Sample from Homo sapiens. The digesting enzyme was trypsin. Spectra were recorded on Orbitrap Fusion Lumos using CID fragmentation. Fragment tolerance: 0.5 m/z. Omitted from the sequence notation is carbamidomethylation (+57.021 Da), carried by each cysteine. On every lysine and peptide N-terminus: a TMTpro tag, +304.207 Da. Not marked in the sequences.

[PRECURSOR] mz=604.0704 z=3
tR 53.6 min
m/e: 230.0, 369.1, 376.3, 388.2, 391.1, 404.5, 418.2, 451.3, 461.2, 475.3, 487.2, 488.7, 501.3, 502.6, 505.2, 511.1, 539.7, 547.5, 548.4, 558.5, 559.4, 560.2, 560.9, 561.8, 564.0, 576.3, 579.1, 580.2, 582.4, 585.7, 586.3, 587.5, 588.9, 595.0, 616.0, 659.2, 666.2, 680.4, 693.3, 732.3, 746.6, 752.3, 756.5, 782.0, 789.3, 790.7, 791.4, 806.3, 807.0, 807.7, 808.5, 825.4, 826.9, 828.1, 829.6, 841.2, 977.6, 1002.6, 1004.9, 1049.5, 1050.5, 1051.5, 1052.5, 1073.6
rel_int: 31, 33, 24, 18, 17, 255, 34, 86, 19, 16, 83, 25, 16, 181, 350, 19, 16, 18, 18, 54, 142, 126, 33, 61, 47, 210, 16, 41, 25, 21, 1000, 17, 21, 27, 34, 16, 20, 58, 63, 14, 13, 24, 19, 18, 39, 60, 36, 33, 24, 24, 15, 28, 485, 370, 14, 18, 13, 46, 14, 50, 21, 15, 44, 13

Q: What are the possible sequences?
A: KAPVILEK (firm)

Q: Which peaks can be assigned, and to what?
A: {"404.5": "b2++", "451.3": "y1+", "502.6": "b4++", "559.4": "b5++", "580.2": "y2+", "616.0": "b6++", "680.4": "b7++", "693.3": "y3+", "806.3": "y4+", "1002.6": "y6+"}

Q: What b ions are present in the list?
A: b2, b4, b5, b6 and b7.